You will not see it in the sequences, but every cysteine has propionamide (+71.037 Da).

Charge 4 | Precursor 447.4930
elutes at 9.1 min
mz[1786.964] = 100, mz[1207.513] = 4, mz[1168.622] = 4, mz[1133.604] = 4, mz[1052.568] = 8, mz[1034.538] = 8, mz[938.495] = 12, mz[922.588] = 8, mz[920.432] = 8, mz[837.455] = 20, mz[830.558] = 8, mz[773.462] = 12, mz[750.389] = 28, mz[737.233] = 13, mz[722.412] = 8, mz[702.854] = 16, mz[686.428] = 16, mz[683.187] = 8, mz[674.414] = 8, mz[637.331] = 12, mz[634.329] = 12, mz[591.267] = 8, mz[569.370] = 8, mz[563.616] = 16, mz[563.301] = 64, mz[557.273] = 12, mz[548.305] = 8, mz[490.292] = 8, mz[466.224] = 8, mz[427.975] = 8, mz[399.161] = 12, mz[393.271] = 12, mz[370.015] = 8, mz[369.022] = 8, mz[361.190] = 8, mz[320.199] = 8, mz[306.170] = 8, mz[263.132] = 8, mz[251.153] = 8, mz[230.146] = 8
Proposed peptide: VGLLHSQNTSLM[Oxidation]NTKK (90%)
Mods: oxidation on M12
Molecular formula: C75H131N23O25S
Bond coverage: 7 of 15
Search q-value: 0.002
Order not shown by the fragments: G2-L4, S6-N8, S10-L11, N13-K16
Fragment assignments:
490.292	y4
637.331	y5
837.455	y7
938.495	y8
634.329	y11^2+
702.854	y12^2+
563.301	y15^3+
686.428	y6-64
1034.538	y9-18
750.389	y13-18^2+
1133.604	b11-17
1786.964	precursor

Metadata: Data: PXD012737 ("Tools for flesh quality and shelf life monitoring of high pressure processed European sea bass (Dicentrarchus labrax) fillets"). Source species: Dicentrarchus labrax. The sample: run type: pooled QC. Enzyme used for proteolysis: trypsin. What were the spectra measured on? TripleTOF 5600.